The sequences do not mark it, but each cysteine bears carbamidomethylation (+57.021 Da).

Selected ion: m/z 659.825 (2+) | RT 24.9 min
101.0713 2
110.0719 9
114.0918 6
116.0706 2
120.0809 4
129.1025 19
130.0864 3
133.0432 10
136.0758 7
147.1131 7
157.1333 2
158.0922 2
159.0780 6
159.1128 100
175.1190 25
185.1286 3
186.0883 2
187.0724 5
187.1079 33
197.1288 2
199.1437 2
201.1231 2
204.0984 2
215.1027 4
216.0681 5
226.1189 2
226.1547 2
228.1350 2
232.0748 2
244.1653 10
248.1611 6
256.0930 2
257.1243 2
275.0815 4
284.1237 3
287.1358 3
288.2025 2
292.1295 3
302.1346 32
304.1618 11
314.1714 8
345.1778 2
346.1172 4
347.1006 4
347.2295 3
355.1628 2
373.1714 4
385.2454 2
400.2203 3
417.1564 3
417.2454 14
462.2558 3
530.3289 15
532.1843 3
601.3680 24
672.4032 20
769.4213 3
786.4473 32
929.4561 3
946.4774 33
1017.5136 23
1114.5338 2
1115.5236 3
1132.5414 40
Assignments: 175.12: y1 | 304.16: y2 | 417.25: y3 | 530.33: y4 | 601.37: y5 | 672.40: y6 | 786.45: y7 | 946.48: y8 | 1017.51: y9 | 1132.54: y10 | 187.11: b2 | 302.13: b3 | 373.17: b4 | 158.09: y1-NH3 | 287.14: y2-NH3 | 400.22: y3-NH3 | 769.42: y7-NH3 | 929.46: y8-NH3 | 1114.53: y10-H2O | 1115.52: y10-NH3 | 284.12: b3-H2O | 355.16: b4-H2O | 159.11: a2 | 345.18: a4 | 157.13: internal AL-CO | 159.08: internal DA-CO | 185.13: internal AL | 186.09: internal NA | 187.07: internal DA | 215.10: internal VD | 232.07: internal AC | 257.12: internal NAA | 275.08: internal CN | 346.12: internal ACN | 347.10: internal DAC | 417.16: internal ACNA | 133.04: C(cam) immonium
Leading candidate: SVDACNAALLER (high, 99%)
Calculated monoisotopic mass: 1317.6347 Da
Cleavages seen: 10 of 11
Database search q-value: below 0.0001
Taxon: Echinococcus multilocularis
Residues whose order the peaks leave open: S1-V2

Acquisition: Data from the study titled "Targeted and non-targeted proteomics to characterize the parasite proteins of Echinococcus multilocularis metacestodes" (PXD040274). The sample analysed here came from Echinococcus multilocularis. The sample: material: metacestode vesicle tissue; method: nanoLC C18, Q Exactive, data-dependent label-free. Digested with trypsin. Tandem mass spectra were obtained by HCD.